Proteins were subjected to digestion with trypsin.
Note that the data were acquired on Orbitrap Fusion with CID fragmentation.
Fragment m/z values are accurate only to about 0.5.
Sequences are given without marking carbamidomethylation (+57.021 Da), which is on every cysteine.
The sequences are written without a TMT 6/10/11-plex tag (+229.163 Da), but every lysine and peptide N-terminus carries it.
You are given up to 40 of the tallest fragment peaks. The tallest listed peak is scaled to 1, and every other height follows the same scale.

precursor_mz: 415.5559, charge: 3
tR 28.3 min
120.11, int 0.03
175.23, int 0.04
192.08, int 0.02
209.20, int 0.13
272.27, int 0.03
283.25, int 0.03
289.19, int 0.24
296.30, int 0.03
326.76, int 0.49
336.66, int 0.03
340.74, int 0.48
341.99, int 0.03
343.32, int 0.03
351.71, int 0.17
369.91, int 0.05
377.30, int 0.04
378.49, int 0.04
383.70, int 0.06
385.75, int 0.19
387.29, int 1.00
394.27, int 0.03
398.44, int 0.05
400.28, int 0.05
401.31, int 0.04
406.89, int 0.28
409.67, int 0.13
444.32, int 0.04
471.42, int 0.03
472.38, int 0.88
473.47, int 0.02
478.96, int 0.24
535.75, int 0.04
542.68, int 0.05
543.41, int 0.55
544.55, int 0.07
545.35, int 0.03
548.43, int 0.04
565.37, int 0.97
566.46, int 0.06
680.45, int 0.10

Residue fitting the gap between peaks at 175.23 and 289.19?
The separation is 113.96, consistent with asparagine (N) at residue mass 114.04.

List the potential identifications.
IEAHFENR (99%)

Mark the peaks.
120.11 F immonium, 175.23 y1, 283.25 y4++, 289.19 y2, 340.74 b4++, 343.32 b1, 351.71 y5++, 387.29 y6++, 400.28 y3-H2O, 409.67 p-H2O+++, 444.32 a2, 472.38 b2, 473.47 b2 M+1, 478.96 b6++, 535.75 b7++, 543.41 b3, 544.55 b3 M+1, 565.37 y4, 566.46 y4 M+1, 680.45 b4

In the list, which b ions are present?
b1, b2, b3, b4, b6 and b7.

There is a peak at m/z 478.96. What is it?
Identity of m/z 478.96: b6++ - the first 6 residues (IEAHFE), charge 2+.

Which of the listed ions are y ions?
y1, y2, y4, y5 and y6.

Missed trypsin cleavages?
No, none.